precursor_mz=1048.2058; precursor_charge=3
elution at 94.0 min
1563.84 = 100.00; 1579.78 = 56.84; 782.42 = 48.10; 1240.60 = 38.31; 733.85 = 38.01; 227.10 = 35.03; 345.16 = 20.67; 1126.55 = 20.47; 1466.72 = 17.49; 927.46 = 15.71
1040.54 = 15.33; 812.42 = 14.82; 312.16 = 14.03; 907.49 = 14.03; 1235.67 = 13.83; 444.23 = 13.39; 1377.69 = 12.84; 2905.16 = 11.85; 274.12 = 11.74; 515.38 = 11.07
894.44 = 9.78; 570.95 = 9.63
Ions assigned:
227.10: int. PE
274.12: b3
312.16: int. PVD
345.16: b4
444.23: b5
733.85: b15++
782.42: y14++
812.42: y7
927.46: y8
1040.54: y9
1126.55: b12
1235.67: y22++
1240.60: b13
1563.84: y14
1579.78: b16
Assignment: AMAAVGGDPDKINPEIPVDLVIDHSVQVDK
Confidence: probable
Molecular formula: C137H224N36O46S
Backbone bonds with an ion: 11 of 29
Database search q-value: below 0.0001
Source protein: Aconitate hydratase A (citB, P09339)
Species: Bacillus subtilis
Observed mass: 3141.596 Da

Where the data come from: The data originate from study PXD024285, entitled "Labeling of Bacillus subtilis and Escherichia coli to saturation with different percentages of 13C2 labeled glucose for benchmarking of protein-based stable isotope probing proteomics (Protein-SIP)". The study's record names Escherichia coli and Bacillus subtilis subsp. subtilis 6051-HGW. Benchmark for protein-based stable isotope probing: Escherichia coli and Bacillus subtilis pure cultures were grown to saturation labeling with glucose in which 0 to 10% was replaced by single-carbon labeled 13C2 glucose (eight levels, triplicate cultures). Proteomes were measured to test algorithms estimating 13C content of peptides. The protein sample was treated with trypsin for digestion. Acquisition: HCD on Q Exactive Plus.